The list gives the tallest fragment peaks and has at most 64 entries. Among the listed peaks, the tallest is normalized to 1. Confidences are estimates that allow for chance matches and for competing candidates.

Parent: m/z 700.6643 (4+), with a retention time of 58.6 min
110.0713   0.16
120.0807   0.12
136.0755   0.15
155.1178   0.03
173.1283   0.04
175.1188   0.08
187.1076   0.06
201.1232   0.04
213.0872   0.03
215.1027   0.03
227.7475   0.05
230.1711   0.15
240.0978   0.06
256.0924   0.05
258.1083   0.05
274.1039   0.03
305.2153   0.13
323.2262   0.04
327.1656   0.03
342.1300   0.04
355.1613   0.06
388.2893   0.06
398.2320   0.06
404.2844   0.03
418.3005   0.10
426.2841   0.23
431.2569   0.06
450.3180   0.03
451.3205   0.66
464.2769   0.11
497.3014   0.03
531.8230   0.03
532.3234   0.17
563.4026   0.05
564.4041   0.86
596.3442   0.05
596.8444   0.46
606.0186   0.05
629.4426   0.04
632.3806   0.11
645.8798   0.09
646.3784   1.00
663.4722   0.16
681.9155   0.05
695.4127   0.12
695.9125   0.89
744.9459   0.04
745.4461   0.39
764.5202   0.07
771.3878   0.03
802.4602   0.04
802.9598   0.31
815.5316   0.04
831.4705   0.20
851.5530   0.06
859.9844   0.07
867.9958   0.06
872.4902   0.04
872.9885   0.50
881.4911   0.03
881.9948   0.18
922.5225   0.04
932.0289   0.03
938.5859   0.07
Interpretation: (+304.21)-GGK(+304.21)PDEVVVDGTVSSTVLK(+304.21)
Assignment confidence: secure
PTMs: a TMTpro tag on the N-terminus, a TMTpro tag on K3 and a TMTpro tag on K19; Calculated monoisotopic mass: 2798.6211 Da; Matched intensity: 73%; Precursor neutral mass: 2798.628 Da; Order not fixed by the main ion series: G1-K3, P4-D5
What each peak is: 173.1283 -> int(TV-CO) | 187.1076 -> int(VS) | 201.1232 -> int(TV) | 213.0872 -> int(PD) | 215.1027 -> int(VD) | 256.0924 -> int(DGT-H2O) | 274.1039 -> int(DGT) | 305.2153 -> intact tag | 342.1300 -> int(PDE) | 426.2841 -> b3 2+ | 451.3205 -> y1 | 532.3234 -> b5 2+ | 564.4041 -> y2 | 596.8444 -> b6 2+ | 646.3784 -> b7 2+ | 663.4722 -> y3 | 695.9125 -> b8 2+ | 745.4461 -> b9 2+ | 764.5202 -> y4 | 802.9598 -> b10 2+ | 831.4705 -> b11 2+ | 851.5530 -> b3 | 872.9885 -> b12-H2O 2+ | 881.9948 -> b12 2+ | 922.5225 -> b13-H2O 2+ | 938.5859 -> y6

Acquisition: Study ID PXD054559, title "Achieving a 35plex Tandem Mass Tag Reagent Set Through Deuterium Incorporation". The sample under study is from Homo sapiens. Sample conditions: material: cells. Peptides were produced with trypsin as the protease. Ion dissociation was performed by HCD.